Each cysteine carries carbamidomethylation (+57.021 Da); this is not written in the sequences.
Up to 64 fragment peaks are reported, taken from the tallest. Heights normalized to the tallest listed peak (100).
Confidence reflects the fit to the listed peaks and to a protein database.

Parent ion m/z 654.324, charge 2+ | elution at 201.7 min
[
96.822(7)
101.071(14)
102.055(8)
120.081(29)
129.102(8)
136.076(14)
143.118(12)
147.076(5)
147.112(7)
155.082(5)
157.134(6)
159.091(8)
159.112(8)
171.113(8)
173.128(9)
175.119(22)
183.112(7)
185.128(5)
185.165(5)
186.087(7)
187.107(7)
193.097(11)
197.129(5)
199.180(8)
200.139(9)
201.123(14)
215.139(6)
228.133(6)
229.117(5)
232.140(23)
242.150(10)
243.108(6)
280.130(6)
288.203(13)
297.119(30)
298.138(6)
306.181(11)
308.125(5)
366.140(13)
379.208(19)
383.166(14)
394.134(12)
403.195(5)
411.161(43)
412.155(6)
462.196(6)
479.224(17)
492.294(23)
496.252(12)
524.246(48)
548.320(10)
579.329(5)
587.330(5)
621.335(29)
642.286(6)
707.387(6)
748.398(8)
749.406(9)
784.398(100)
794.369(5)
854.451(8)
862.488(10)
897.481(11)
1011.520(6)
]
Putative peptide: [-17.0265]-QGQNIYELFGR
ID confidence: confident, 99%
Also possible: -
Theoretical neutral mass: 1306.6306 Da | Bond coverage: 8 of 10
Fragment assignments:
[
96.822(7) n/a
101.071(14) immonium Q
102.055(8) immonium E
120.081(29) immonium F
129.102(8) n/a
136.076(14) immonium Y
143.118(12) n/a
147.076(5) n/a
147.112(7) n/a
155.082(5) n/a
157.134(6) n/a
159.091(8) n/a
159.112(8) n/a
171.113(8) n/a
173.128(9) n/a
175.119(22) y1
183.112(7) n/a
185.128(5) n/a
185.165(5) n/a
186.087(7) int(GQ)
187.107(7) n/a
193.097(11) n/a
197.129(5) n/a
199.180(8) n/a
200.139(9) int(NI-CO)
201.123(14) n/a
215.139(6) n/a
228.133(6) int(NI)
229.117(5) n/a
232.140(23) y2
242.150(10) n/a
243.108(6) int(QN)
280.130(6) n/a
288.203(13) n/a
297.119(30) b3
298.138(6) n/a
306.181(11) n/a
308.125(5) n/a
366.140(13) n/a
379.208(19) y3
383.166(14) a4
394.134(12) b4-NH3
403.195(5) n/a
411.161(43) b4
412.155(6) n/a
462.196(6) n/a
479.224(17) n/a
492.294(23) y4
496.252(12) a5
524.246(48) b5
548.320(10) n/a
579.329(5) n/a
587.330(5) n/a
621.335(29) y5
642.286(6) n/a
707.387(6) n/a
748.398(8) n/a
749.406(9) n/a
784.398(100) y6
794.369(5) n/a
854.451(8) n/a
862.488(10) n/a
897.481(11) y7
1011.520(6) y8
]

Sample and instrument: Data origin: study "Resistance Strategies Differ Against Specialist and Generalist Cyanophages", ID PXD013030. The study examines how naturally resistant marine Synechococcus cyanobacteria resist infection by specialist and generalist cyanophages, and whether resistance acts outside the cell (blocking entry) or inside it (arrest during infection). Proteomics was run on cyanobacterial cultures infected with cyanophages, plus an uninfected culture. The sample: organism: Synechococcus; treatment: cyanophage infection. Digestion of the proteins employed trypsin. Tandem mass spectra were obtained on Q Exactive by means of HCD fragmentation.